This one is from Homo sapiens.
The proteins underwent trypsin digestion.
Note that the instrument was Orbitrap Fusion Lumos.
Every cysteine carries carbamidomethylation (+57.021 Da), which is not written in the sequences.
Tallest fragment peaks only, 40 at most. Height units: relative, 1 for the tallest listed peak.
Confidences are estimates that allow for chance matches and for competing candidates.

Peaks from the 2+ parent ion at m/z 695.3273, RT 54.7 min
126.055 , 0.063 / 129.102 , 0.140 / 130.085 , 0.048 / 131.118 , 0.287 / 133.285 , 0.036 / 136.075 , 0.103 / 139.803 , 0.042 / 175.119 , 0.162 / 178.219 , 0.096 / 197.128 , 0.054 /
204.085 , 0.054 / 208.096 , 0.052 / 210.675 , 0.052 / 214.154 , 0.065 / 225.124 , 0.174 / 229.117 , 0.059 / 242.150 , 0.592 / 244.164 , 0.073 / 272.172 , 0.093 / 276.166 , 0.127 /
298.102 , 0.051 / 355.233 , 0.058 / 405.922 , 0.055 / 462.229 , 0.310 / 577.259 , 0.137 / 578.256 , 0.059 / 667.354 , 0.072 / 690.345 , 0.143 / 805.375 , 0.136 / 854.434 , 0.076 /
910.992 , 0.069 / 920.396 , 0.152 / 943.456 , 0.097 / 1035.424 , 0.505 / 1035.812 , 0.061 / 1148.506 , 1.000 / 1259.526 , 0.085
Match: LQLDDDIDGETR
ID confidence: confident, 99%
Mods: none
Elemental formula: C56H92N16O25
Precursor error: -1.4 ppm
Share of listed intensity explained: 68%
Protein match: Sorting nexin-30 (SNX30, Q5VWJ9)
Order not fixed by the main ion series: L1-Q2, G9-E10
Fragment assignments:
126.055 , 0.063 <unassigned> / 129.102 , 0.140 <unassigned> / 130.085 , 0.048 <unassigned> / 131.118 , 0.287 <unassigned> / 133.285 , 0.036 <unassigned> / 136.075 , 0.103 <unassigned> / 139.803 , 0.042 <unassigned> / 175.119 , 0.162 <y1> / 178.219 , 0.096 <unassigned> / 197.128 , 0.054 <unassigned> /
204.085 , 0.054 <unassigned> / 208.096 , 0.052 <unassigned> / 210.675 , 0.052 <unassigned> / 214.154 , 0.065 <a2> / 225.124 , 0.174 <b2-NH3> / 229.117 , 0.059 <int(LD)> / 242.150 , 0.592 <b2> / 244.164 , 0.073 <unassigned> / 272.172 , 0.093 <unassigned> / 276.166 , 0.127 <y2> /
298.102 , 0.051 <unassigned> / 355.233 , 0.058 <b3> / 405.922 , 0.055 <unassigned> / 462.229 , 0.310 <y4> / 577.259 , 0.137 <y5> / 578.256 , 0.059 <unassigned> / 667.354 , 0.072 <unassigned> / 690.345 , 0.143 <y6> / 805.375 , 0.136 <y7> / 854.434 , 0.076 <unassigned> /
910.992 , 0.069 <unassigned> / 920.396 , 0.152 <y8> / 943.456 , 0.097 <unassigned> / 1035.424 , 0.505 <y9> / 1035.812 , 0.061 <unassigned> / 1148.506 , 1.000 <y10> / 1259.526 , 0.085 <y11-NH3>